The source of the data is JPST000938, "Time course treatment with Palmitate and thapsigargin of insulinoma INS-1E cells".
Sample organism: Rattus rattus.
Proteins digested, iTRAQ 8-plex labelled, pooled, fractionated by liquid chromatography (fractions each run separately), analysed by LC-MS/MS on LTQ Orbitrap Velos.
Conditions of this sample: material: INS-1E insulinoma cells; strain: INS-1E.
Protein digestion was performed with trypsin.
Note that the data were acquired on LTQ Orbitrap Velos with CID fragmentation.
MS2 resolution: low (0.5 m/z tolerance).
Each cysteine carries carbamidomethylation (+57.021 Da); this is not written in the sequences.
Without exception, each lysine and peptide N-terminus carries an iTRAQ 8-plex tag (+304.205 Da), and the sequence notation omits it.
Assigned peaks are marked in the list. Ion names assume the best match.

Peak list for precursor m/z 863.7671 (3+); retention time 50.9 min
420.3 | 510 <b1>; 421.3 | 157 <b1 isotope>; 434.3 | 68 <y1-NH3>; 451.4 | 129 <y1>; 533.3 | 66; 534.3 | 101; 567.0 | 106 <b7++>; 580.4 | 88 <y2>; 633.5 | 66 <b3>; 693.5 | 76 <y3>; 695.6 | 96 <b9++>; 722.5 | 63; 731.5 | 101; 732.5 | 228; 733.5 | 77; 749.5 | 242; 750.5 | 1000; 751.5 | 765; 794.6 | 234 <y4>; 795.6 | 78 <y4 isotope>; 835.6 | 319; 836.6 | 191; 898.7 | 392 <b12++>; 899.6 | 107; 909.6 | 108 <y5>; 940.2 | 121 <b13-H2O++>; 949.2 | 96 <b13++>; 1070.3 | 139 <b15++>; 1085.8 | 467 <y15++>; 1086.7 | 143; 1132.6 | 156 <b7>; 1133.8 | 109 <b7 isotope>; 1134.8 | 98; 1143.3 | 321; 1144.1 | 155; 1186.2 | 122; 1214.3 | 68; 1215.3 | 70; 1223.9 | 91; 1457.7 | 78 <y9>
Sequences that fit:
1) DGRPLCEPCYQDTLEK (0.99)
Formula: C96[13C]14H177N29[15N]2O36S2
Precursor error: -1.1 ppm
Share of listed intensity explained: 43%
Bonds covered: 9 of 15
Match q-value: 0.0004
Source protein: Filamin binding LIM protein 1 (Fblim1, A0ABK0LP70)
Protein positions: 406-421
Precursor neutral mass: 2588.279 Da
Order not shown by the fragments: G2-R3, P4-E7, P8-C9, Y10-Q11